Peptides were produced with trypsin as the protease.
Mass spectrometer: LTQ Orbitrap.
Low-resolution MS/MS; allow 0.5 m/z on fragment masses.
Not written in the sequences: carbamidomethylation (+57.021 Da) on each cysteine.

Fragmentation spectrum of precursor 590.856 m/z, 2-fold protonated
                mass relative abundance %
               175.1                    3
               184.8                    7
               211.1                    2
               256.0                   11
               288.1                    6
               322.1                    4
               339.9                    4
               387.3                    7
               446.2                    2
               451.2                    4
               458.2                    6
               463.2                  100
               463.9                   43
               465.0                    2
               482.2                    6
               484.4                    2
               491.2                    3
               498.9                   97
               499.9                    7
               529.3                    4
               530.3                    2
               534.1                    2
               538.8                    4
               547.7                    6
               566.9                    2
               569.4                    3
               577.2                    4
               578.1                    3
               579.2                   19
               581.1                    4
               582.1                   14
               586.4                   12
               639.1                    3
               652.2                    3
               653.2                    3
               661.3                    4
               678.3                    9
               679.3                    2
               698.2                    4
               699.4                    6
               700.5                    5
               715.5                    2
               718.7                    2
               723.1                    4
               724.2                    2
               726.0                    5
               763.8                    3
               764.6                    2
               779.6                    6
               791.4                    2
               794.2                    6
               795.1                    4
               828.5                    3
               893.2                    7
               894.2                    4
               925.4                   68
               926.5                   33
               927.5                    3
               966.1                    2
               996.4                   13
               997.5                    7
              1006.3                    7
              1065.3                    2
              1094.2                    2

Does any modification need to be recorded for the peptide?
No modifications to list.

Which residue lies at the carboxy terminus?
Arginine, i.e. R.

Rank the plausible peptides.
IAAPELGAAVIR (confidence 99%)

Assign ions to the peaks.
y1 175.1, b3 256.0, y2 288.1, y3 387.3, y4 458.2, y9++ 463.2, b5 482.2, y10++ 498.9, y5 529.3, b6-H2O 577.2, y6 586.4, b7 652.2, y7 699.4, y8 828.5, y9 925.4, y9 M+1 926.5, y10 996.4, y10 M+1 997.5, b11 1006.3